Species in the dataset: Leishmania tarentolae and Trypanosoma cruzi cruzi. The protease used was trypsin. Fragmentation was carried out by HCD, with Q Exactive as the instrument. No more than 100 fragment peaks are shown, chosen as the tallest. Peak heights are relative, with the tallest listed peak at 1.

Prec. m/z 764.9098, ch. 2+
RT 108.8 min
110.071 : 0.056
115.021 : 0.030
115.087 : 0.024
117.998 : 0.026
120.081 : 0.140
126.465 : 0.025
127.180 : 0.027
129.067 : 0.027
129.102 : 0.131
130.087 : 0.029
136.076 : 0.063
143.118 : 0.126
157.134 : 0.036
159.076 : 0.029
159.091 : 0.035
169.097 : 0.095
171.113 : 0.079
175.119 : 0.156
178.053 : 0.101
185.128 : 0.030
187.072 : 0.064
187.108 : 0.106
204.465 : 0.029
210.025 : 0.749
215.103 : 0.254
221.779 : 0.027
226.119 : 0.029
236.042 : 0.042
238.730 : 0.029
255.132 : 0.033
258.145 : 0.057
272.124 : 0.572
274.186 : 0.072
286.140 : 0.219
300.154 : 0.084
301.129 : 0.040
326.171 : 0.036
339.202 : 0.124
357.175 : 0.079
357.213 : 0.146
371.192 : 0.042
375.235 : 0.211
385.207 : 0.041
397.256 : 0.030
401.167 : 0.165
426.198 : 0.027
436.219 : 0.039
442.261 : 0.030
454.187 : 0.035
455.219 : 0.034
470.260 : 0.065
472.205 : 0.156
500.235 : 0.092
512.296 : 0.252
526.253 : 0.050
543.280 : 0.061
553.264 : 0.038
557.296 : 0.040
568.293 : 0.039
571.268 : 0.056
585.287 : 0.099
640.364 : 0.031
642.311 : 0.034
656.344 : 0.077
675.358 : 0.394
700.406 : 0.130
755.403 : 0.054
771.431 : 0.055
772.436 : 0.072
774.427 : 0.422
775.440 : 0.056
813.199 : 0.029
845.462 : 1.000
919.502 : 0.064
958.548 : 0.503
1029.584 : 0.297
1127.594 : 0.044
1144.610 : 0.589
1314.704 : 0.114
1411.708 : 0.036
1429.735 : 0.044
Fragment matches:
y1 +R	175.119
y2 +V	274.186
y3 +T	375.235
y4 +H	512.296
y5 +Y	675.358
y6 +V	774.427
y7 +A	845.462
y8 +L	958.548
y9 +A	1029.584
y10 +D	1144.610
y12 +GL	1314.704
y13 +D	1429.735
b2 +VD	215.103
b3 +G	272.124
b4 +L	385.207
b5 +D	500.235
b6 +A	571.268
y10-NH3	1127.594
b6-H2O	553.264
a2	187.108
a4	357.213
a6	543.280
internal-GL-CO	143.118
internal-AL-CO	157.134
internal-DA-CO	159.076
internal-GL	171.113
internal-AL	185.128
internal-DA	187.072
internal-DGL	286.140
internal-LDA	300.154
internal-YH	301.129
internal-GLDA	357.175
internal-DALA	371.192
internal-DGLD	401.167
imm(H)	110.071
imm(Y)	136.076
Top hit: VDGLDALAVYHTVR [99%]
Precursor mass error: +0.3 ppm; Explained intensity: 68%; Cleavages seen: 13 of 13; Protein match: 2-oxoisovalerate dehydrogenase subunit alpha (LtaPh_2116300, A0A640KG17); Protein's organism: Leishmania tarentolae; Observed mass: 1527.805 Da; Order not fixed by the main ion series: none